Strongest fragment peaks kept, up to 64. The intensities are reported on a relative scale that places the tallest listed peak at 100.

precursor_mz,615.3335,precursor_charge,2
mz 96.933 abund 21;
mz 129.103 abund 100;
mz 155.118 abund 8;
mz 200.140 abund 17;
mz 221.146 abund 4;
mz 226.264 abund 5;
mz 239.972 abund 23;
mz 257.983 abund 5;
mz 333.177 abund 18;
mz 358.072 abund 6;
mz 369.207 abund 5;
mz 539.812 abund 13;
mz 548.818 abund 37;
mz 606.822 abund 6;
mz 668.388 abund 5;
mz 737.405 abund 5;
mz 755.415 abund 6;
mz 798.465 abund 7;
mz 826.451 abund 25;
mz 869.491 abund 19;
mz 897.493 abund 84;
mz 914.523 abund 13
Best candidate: LRGQAAASAAKAD
Est. probability: 0.90
Theoretical neutral mass: 1228.6524 Da; Mass error: +0.0 ppm; Intensity explained: 56%; Protein match: Large ribosomal subunit protein uL2z (RPL8A, P46286); Position in protein: 246-258; Organism: Arabidopsis thaliana
Peak annotations:
mz 96.933 abund 21 [?];
mz 129.103 abund 100 [?];
mz 155.118 abund 8 [?];
mz 200.140 abund 17 [int. AK];
mz 221.146 abund 4 [?];
mz 226.264 abund 5 [?];
mz 239.972 abund 23 [?];
mz 257.983 abund 5 [?];
mz 333.177 abund 18 [y3];
mz 358.072 abund 6 [?];
mz 369.207 abund 5 [b8-H2O++];
mz 539.812 abund 13 [b12-H2O++];
mz 548.818 abund 37 [b12++];
mz 606.822 abund 6 [prec-NH3++];
mz 668.388 abund 5 [b7];
mz 737.405 abund 5 [b8-H2O];
mz 755.415 abund 6 [b8];
mz 798.465 abund 7 [?];
mz 826.451 abund 25 [b9];
mz 869.491 abund 19 [a10];
mz 897.493 abund 84 [b10];
mz 914.523 abund 13 [?]

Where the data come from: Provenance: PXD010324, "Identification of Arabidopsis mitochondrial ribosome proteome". The sample material stems from Arabidopsis thaliana. The study defines the protein composition of the Arabidopsis mitochondrial ribosome. Mitoribosomes were immunopurified from flower mitochondria of an rPPR1-HA line under different KCl concentrations, in triplicate. Monosomes from wild-type cell-culture mitochondria were also separated on sucrose gradients. Mitochondrial immunoprecipitates or sucrose gradient fractions were precipitated with ammonium acetate in methanol and digested with trypsin. They were analysed by nanoLC-ESI-MS/MS on an EASY-nLC 1000 coupled to a Q Exactive Plus with a 160-min gradient. Recorded for this sample: material: purified mitochondria from flowers; dose: 100 mM KCl. Digest: trypsin.